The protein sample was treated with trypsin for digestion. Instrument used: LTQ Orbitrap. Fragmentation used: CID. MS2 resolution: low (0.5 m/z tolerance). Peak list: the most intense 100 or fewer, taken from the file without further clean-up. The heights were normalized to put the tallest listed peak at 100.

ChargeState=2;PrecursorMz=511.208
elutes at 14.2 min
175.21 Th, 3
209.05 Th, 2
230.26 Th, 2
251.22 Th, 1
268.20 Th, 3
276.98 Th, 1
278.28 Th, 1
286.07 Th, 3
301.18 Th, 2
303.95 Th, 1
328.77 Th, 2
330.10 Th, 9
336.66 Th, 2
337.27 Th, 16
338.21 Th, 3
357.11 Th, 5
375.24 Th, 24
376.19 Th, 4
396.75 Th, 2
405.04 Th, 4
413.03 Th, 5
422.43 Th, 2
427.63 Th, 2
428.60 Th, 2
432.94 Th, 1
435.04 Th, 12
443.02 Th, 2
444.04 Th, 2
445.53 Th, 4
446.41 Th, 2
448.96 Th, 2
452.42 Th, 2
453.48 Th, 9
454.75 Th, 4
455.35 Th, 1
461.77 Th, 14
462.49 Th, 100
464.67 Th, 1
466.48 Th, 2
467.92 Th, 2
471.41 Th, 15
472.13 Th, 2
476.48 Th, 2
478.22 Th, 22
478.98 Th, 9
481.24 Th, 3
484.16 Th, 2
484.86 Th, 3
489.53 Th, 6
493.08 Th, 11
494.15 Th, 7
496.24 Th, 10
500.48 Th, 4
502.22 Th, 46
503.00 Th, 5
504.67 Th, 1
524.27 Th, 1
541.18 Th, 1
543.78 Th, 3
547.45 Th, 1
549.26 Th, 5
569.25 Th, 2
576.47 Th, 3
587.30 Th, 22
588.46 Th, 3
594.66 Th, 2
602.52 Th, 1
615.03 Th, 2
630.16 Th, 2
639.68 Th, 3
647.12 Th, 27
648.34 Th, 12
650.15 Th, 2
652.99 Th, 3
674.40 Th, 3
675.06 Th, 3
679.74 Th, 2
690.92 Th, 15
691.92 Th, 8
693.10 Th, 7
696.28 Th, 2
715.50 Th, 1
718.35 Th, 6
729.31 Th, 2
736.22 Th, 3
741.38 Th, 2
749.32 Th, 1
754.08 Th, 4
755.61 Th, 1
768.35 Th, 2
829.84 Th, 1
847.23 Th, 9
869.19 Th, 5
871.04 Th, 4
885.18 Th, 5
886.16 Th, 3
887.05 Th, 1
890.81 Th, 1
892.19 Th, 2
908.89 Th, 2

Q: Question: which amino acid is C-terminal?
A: Arginine, written R.

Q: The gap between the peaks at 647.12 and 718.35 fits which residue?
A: With a residue mass of 71.04, alanine (A) matches the gap of 71.23.

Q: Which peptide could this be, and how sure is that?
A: [Gln->pyro-Glu]-QRS[Phospho]PDAER
Probability correct: 0.99

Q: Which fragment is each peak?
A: y1 (175.21) | b2 (268.20) | b3-H3PO4 (337.27) | y3-H2O (357.11) | y3 (375.24) | y3 13C (376.19) | b3 (435.04) | precursor-H3PO4^2 (462.49) | precursor-H2O^2 (502.22) | b5-H3PO4 (549.26) | y5 (587.30) | y5 13C (588.46) | b5 (647.12) | b6 (718.35) | y6-H2O (736.22) | b7-H3PO4 (749.32) | b7 (847.23)

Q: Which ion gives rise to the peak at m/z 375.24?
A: m/z 375.24: y3, the last 3 residues (AER), charge 1+.